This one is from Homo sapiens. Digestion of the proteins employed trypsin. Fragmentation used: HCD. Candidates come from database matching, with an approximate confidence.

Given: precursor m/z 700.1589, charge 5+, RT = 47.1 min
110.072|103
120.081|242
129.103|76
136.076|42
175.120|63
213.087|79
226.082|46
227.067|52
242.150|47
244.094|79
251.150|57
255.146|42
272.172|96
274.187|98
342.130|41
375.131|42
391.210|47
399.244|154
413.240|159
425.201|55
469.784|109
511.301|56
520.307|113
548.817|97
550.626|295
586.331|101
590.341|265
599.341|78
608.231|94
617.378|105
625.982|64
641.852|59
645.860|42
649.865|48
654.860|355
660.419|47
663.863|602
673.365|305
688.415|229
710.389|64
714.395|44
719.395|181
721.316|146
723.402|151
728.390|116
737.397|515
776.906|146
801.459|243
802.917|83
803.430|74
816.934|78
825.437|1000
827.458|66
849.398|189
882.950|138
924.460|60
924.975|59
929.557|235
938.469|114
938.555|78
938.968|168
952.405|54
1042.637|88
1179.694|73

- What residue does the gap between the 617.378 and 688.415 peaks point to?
  The separation is 71.037, consistent with alanine (A) at residue mass 71.037.

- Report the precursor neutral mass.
  Applying (m/z − 1.00728) × 5 yields 3495.758 Da.

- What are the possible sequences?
  SFRILAHLTGTEFMQDPDEEHLKKSSQVPR
Reliability: firm

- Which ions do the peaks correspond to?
  825.437 [y14²⁺], 663.863 [b12²⁺], 737.397 [b13²⁺], 673.365 [y6], 550.626 [y14³⁺], 801.459 [y7], 120.081 [Imm-F], 929.557 [y8], 688.415 [b6], 719.395 [y12²⁺], 938.968 [y16-NH3²⁺ iso1], 413.240 [b7²⁺], 776.906 [y13²⁺], 721.316 [internal-PDEEHL], 882.950 [y15²⁺], 728.390 [b13-H2O²⁺], 938.469 [y16-NH3²⁺], 520.307 [b9²⁺], 469.784 [b8²⁺], 617.378 [b5], 110.072 [Imm-H], 586.331 [y5], 548.817 [b10²⁺], 272.172 [y2], 608.231 [internal-PDEEH], 1042.637 [y9], 802.917 [b14²⁺], 244.094 [internal-QD], 213.087 [internal-DP], 599.341 [b11²⁺], 938.555 [b8], 1179.694 [y10], 710.389 [y12-H2O²⁺], 175.120 [y1], 924.460 [b16²⁺], 251.150 [internal-HL], 511.301 [b9-H2O²⁺], 660.419 [a6], 391.210 [b3], 255.146 [y2-NH3], 375.131 [internal-MQD], 342.130 [internal-PDE]

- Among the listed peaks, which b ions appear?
  b3, b5, b6, b7, b8, b9, b10, b11, b12, b13, b14 and b16.

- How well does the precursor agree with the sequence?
  The mass error is +0.4 ppm, as the calculated m/z is 700.1587.